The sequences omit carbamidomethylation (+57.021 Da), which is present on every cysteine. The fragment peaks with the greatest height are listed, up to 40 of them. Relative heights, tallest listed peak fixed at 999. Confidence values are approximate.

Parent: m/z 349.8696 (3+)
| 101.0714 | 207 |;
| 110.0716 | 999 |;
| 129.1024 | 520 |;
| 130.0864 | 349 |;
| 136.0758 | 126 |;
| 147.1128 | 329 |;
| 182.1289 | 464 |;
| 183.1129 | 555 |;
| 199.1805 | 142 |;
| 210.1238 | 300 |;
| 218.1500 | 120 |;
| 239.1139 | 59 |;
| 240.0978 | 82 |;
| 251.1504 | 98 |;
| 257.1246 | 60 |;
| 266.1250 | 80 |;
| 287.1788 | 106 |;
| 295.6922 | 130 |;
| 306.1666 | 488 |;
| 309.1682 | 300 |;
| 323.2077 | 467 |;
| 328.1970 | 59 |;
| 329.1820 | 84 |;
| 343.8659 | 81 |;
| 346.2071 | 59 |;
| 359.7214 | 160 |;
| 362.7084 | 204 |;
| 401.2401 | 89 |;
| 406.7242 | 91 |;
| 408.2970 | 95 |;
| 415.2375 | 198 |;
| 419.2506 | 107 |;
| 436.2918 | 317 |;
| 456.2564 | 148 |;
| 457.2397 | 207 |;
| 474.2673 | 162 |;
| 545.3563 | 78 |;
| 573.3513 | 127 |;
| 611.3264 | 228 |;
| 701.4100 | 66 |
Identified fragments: Imm-H at 110.07; a2 at 183.11; y1-18 at 129.10; y5(2+) at 306.17; y1-17 at 130.09; y1 at 147.11; y5 at 611.33; Imm-Q at 101.07; y4-17 at 457.24; y6(2+) at 362.71; y4 at 474.27; y4-18 at 456.26; y2 at 218.15; y7(2+) at 419.25; internal LH at 251.15; b7-18(2+) at 406.72; y3-17 at 329.18; precursor-18(3+) at 343.87; internal HQ at 266.13; internal QQ at 257.12; y3 at 346.21; y3-18 at 328.20
Top hit: (pyro)-QVLLHQQAK
How sure: high
Competing matches: none
Molecular formula: C47H78N14O13; Calculated mass: 1046.5873 Da; Share of listed intensity explained: 61%; Bond coverage: 7 of 8; Protein's organism: Homo sapiens; Order taken from the database: Q1-V2

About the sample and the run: The biological material was derived from Homo sapiens. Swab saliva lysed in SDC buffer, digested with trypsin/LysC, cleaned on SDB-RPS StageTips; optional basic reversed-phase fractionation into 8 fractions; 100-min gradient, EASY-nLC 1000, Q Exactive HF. The protein sample was treated with trypsin for digestion. How were the ions fragmented? By HCD.